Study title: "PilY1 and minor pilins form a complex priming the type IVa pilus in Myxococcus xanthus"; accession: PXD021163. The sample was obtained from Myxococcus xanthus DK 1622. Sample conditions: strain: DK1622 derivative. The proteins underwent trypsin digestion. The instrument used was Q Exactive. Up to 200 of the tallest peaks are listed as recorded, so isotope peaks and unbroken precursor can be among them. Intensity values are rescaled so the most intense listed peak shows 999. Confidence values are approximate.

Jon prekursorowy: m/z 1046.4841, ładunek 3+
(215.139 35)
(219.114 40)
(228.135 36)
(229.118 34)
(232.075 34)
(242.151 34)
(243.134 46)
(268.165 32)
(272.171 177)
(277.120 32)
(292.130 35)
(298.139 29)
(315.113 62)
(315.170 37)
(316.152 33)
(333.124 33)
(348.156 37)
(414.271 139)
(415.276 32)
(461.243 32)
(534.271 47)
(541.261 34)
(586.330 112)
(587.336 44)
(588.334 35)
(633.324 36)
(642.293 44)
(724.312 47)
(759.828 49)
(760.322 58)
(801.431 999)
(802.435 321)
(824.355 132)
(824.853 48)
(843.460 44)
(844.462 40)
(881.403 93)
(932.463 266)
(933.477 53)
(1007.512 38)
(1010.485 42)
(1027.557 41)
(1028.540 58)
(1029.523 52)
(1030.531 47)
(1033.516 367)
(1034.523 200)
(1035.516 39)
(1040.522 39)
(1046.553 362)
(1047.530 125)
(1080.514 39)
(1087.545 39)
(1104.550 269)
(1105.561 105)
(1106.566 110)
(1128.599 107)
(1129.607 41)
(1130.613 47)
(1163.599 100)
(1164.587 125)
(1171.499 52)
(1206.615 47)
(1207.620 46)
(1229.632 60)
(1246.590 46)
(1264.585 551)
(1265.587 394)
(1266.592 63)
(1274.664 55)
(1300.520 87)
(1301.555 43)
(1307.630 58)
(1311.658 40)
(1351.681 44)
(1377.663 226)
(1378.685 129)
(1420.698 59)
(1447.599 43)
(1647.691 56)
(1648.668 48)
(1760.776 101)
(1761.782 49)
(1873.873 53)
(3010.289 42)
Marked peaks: 215.139 [int(EL-CO)], 219.114 [int(FA)], 229.118 [int(EV)], 232.075 [int(C[+57.0215]A)], 243.134 [int(EL)], 268.165 [int(PAV)], 277.120 [int(EF)], 292.130 [int(YGA)], 315.113 [int(C[+57.0215]AT-H2O)], 333.124 [int(C[+57.0215]AT)], 348.156 [int(EFA)], 534.271 [y4], 724.312 [b14²⁺], 759.828 [b15²⁺], 801.431 [y7], 802.435 [y7 13C], 824.355 [b16²⁺], 824.853 [b16²⁺ 13C], 932.463 [y8], 1033.516 [y9], 1034.523 [y9 13C], 1087.545 [y10-NH3], 1104.550 [y10], 1105.561 [y10 13C], 1106.566 [y10 13C2], 1171.499 [b12], 1246.590 [y11-H2O], 1264.585 [y11], 1265.587 [y11 13C], 1266.592 [y11 13C2], 1300.520 [b13], 1377.663 [y12], 1447.599 [b14], 1647.691 [b16], 1760.776 [b17], 1761.782 [b17 13C], 1873.873 [b18]
Leading candidate: GSSYGAPHADEVEFAELIC[+57.0215]ATMPAVEMVR
Estimated confidence: probable, 90%
Mods: carbamidomethylation on C19
Theoretical neutral mass: 3136.4304 Da
Error: +0.0 ppm
Explained intensity: 62%
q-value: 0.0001
Protein match: Glutamate-1-semialdehyde 2,1-aminomutase (hemL, Q1DFA7)
Position in protein: 84-112
Observed mass: 3136.430 Da
Stretches of unproven order: G1-V12, P23-V25, E26-R29